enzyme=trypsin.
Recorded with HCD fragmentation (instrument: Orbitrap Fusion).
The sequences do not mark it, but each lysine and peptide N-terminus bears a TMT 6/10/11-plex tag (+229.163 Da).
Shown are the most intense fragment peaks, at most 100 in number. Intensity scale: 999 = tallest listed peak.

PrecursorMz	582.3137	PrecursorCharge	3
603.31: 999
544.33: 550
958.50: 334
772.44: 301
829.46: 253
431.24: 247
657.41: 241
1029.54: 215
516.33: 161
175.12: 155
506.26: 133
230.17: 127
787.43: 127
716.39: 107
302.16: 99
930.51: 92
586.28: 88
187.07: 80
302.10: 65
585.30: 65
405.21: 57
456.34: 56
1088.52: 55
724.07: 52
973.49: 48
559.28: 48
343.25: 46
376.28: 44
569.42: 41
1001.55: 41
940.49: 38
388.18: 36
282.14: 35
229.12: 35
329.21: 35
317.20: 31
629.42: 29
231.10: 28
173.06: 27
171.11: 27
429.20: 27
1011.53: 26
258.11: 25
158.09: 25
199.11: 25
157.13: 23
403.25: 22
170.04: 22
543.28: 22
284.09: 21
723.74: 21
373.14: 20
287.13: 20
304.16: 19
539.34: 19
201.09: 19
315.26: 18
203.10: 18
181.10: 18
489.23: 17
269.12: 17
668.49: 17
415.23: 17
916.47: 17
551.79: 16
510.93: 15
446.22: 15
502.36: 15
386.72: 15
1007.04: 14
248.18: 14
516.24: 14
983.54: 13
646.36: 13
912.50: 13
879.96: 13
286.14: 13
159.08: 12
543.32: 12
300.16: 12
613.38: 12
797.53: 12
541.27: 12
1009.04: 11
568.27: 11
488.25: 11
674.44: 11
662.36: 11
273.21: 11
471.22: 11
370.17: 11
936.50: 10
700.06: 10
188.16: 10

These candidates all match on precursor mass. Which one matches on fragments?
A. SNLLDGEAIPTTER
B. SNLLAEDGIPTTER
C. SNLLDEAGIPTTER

A (SNLLDGEAIPTTER).

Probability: 99%
Labelled peaks:
- y(5), 603.31
- b(3), 544.33
- b(7), 958.50
- b(5), 772.44
- b(6), 829.46
- b(2), 431.24
- b(4), 657.41
- b(8), 1029.54
- a(3), 516.33
- y(1), 175.12
- y(4), 506.26
- cleaved tag, 230.17
- y(7), 787.43
- y(6), 716.39
- y(5)++, 302.16
- a(7), 930.51
- y(5)-NH3, 586.28
- internal GE, 187.07
- internal DGE, 302.10
- y(5)-H2O, 585.30
- y(3), 405.21
- y(10), 1088.52
- y(9), 973.49
- a(8), 1001.55
- b(7)-H2O, 940.49
- y(3)-NH3, 388.18
- internal PTT-H2O, 282.14
- internal LD, 229.12
- b(1), 317.20
- a(4), 629.42
- internal TE, 231.10
- internal DG, 173.06
- internal PT-CO, 171.11
- internal PTTE, 429.20
- b(8)-H2O, 1011.53
- internal GEA, 258.11
- y(1)-NH3, 158.09
- internal PT, 199.11
- a(2), 403.25
- internal DGE-H2O, 284.09
- internal DGEA, 373.14
- y(2)-NH3, 287.13
- y(2), 304.16
- internal EA, 201.09
- internal TT, 203.10
- internal PT-H2O, 181.10
- y(4)-NH3, 489.23
- y(8), 916.47
- internal LDG, 286.14
- internal GE-CO, 159.08
- internal PTT, 300.16
- y(4)-H2O, 488.25